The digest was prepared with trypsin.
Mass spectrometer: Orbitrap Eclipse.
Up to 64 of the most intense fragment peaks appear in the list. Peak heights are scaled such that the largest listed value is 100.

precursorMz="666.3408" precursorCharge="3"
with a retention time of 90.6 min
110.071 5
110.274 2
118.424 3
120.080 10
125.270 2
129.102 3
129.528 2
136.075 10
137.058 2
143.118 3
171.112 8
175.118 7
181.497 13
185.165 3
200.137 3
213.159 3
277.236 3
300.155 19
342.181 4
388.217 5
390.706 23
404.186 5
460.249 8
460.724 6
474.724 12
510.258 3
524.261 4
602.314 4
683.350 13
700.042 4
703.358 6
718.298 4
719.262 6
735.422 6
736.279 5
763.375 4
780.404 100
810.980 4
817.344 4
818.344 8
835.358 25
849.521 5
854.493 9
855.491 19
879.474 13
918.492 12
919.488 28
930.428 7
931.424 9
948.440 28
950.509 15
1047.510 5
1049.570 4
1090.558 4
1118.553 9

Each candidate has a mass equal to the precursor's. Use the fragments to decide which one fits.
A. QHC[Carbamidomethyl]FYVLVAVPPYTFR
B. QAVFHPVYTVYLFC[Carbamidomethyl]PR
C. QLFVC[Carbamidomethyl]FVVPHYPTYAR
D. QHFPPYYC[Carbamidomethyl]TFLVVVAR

A. Count the b and y ions that match: 15 for A, 1 for B, 3 for C and 1 for D.

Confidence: very high, 99%
Fragment assignments:
y_6: 780.404
b_7: 948.440
b_6: 835.358
y_6++: 390.706
y_8: 950.509
y_5: 683.350
y_7: 879.474
b_7++: 474.724
imm Y: 136.075
imm F: 120.080
b_9: 1118.553
b_7-NH3: 931.424
int VA: 171.112
y_1: 175.118
b_7-H2O: 930.428
b_5-NH3: 719.262
b_8: 1047.510
imm H: 110.071
b_5: 736.279
y_9: 1049.570
b_6-H2O: 817.344
a_9: 1090.558
y_6-NH3: 763.375
y_5++: 342.181
b_8++: 524.261
int VL: 213.159
int VL-CO: 185.165
int VA-CO: 143.118